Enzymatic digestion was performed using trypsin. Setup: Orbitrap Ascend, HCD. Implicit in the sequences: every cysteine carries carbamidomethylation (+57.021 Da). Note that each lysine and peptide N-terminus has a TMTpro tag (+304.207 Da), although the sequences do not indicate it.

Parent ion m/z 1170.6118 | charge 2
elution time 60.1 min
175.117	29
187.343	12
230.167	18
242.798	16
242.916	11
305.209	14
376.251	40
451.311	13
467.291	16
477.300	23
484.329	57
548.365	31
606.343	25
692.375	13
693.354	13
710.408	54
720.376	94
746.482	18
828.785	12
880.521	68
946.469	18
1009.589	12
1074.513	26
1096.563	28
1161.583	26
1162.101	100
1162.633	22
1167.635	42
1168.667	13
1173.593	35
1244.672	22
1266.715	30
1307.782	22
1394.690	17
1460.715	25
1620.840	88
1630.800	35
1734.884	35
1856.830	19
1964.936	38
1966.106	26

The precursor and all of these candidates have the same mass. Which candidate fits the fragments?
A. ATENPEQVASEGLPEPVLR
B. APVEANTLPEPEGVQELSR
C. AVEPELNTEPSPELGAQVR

ATENPEQVASEGLPEPVLR, choice A.

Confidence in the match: 99%
Peak assignments: {"y1": 175.117, "b1": 376.251, "y4-NH3": 467.291, "b2": 477.300, "y4": 484.329, "b3": 606.343, "y6": 710.408, "b4": 720.376, "y8": 880.521, "b6": 946.469, "b7": 1074.513, "parent-NH3²⁺": 1162.101, "y11": 1167.635, "b8": 1173.593, "y12": 1266.715, "b11": 1460.715, "y15": 1620.840, "b13": 1630.800, "y16": 1734.884}